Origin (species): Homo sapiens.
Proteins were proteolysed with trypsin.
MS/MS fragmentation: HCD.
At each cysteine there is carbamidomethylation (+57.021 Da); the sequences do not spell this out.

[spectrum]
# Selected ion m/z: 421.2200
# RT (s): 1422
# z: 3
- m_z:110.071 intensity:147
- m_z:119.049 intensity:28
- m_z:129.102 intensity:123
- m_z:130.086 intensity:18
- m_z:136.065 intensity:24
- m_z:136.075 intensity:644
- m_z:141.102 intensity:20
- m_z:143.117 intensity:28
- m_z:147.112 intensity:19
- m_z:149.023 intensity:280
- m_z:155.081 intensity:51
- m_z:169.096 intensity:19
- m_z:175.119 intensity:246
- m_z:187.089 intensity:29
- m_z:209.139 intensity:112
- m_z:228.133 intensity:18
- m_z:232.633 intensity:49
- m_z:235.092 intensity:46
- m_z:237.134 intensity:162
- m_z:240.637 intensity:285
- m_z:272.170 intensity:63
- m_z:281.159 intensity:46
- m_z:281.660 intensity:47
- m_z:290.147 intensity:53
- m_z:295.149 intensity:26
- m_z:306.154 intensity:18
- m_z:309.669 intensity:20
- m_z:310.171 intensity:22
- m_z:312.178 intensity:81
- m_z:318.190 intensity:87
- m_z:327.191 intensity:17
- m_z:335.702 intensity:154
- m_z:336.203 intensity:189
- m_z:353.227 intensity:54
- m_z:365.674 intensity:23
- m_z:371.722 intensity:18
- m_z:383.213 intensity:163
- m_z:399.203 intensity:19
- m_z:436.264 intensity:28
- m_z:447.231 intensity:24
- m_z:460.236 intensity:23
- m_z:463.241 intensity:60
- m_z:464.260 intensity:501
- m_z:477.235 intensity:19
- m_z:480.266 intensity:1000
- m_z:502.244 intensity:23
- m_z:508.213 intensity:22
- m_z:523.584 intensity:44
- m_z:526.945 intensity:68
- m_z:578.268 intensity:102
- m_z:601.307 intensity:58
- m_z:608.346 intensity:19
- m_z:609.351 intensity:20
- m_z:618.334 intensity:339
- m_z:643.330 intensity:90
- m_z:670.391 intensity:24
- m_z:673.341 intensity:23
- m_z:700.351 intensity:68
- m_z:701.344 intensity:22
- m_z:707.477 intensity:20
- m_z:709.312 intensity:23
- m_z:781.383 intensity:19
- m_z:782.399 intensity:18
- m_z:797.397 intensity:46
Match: HVVQPGYPAHR isolated at M+1
How sure: strong
Modified residues: none
Calculated monoisotopic mass: 1259.6523 Da
Explained intensity: 76%
Cleavages seen: 9 of 10
Protein match: Dephospho-CoA kinase domain-containing protein (DCAKD, Q8WVC6)
Location: 37-47
Taxon: Homo sapiens
Observed mass: 1260.638 Da (M+1 peak)
Order taken from the database: H1-V2
Assignments:
- 480.266: y4
- 136.075: Y immonium
- 464.260: b4
- 618.334: b6
- 240.637: y4(2+)
- 175.119: y1
- 336.203: b3
- 383.213: y3
- 237.134: b2
- 110.071: H immonium
- 209.139: a2
- 643.330: y5
- 318.190: b3-18
- 312.178: y2
- 700.351: y6
- 463.241: y8(2+)
- 601.307: b6-17
- 155.081: int(PG)
- 232.633: b4(2+)
- 281.660: b5(2+) 13C
- 797.397: y7
- 281.159: b5(2+)
- 436.264: a4
- 295.149: y2-17
- 447.231: b4-17
- 310.171: b6(2+) 13C
- 309.669: b6(2+)
- 141.102: int(PA-28)
- 399.203: y7(2+)
- 169.096: int(PA)
- 228.133: int(VQ)
- 306.154: int(PAH)